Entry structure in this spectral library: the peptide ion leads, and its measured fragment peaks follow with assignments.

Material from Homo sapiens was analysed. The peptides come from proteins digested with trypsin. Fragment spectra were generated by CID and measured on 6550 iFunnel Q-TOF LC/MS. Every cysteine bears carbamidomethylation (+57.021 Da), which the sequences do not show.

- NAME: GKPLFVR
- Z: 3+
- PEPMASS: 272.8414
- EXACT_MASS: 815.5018
m/z;I;ion
57.032;0.038;
60.054;0.046;
70.066;0.254;imm P
71.066;0.045;
72.080;0.271;imm V
84.080;0.213;imm K-NH3
86.095;0.178;imm L/I
115.086;0.184;
115.270;0.026;
116.069;0.069;
116.084;0.054;
120.080;1.000;imm F
129.101;0.113;
129.113;0.083;imm R
130.098;0.025;
152.142;0.021;
169.099;0.036;b2-NH3
175.118;0.208;y1
176.115;0.027;
183.153;0.070;
184.151;0.060;
184.636;0.663;
186.124;0.068;b2
211.131;0.133;y3++
211.629;0.129;
219.154;0.033;
223.402;0.025;
228.168;0.034;
235.660;0.285;
236.165;0.080;
237.159;0.115;
239.150;0.034;
247.142;0.031;int. FV
250.155;0.062;
253.834;0.055;y6+++
254.185;0.077;
256.176;0.030;y2-H2O
256.608;0.062;
258.170;0.312;
258.668;0.103;
267.114;0.065;
267.786;0.045;
283.174;0.109;b3
288.167;0.050;
290.223;0.030;
307.708;0.029;
311.242;0.036;
316.197;0.022;y5++
322.187;0.022;
339.234;0.057;int. KPL
349.639;0.026;
367.166;0.022;
367.234;0.038;
368.266;0.036;a4
369.266;0.049;
379.231;0.179;b4-NH3
380.241;0.055;y6++
396.258;0.283;b4
415.233;0.022;
421.253;0.480;y3
428.255;0.036;
431.240;0.031;
535.343;0.032;
543.328;0.045;b5
END
Conf.: high, 99%